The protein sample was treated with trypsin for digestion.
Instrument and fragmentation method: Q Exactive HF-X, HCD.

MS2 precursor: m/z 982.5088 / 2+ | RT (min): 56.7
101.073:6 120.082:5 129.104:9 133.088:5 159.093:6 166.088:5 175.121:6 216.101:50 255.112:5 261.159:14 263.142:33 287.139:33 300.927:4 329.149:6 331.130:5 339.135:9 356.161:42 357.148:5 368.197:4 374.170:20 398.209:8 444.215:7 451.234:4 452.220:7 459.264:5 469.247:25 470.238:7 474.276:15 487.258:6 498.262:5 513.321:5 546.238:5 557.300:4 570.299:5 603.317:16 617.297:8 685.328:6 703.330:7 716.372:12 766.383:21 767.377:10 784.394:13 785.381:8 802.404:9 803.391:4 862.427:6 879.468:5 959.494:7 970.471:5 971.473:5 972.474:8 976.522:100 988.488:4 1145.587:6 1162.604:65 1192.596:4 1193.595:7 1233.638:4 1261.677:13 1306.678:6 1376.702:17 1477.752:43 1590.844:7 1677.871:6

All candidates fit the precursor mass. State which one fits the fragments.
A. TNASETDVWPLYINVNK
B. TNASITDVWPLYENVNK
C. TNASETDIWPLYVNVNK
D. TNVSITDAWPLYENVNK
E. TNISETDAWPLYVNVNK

The answer is B. Tally of matched b and y ions: 7 for A, 19 for B, 7 for C, 11 for D and 3 for E.

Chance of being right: 99%
Peak assignments: y1-H2O+ (129.104) | W immonium (159.093) | b2+ (216.101) | y2+ (261.159) | b3+ (287.139) | b4-H2O+ (356.161) | b4-NH3+ (357.148) | b4+ (374.170) | a5+ (459.264) | b5-H2O+ (469.247) | y4+ (474.276) | b5+ (487.258) | b6-H2O+ (570.299) | y5+ (603.317) | internal-PLYEN (617.297) | b7-H2O+ (685.328) | b7+ (703.330) | internal-PLYENV (716.372) | y6+ (766.383) | b8-H2O+ (784.394) | b8-NH3+ (785.381) | b8+ (802.404) | y7+ (879.468) | y8-NH3+ (959.494) | b9-H2O+ (970.471) | b9-H2O+ M+1 (971.473) | y8+ (976.522) | b9+ (988.488) | y9-NH3+ (1145.587) | y9+ (1162.604) | y10+ (1261.677) | y11+ (1376.702) | y12+ (1477.752) | y13+ (1590.844) | y14+ (1677.871)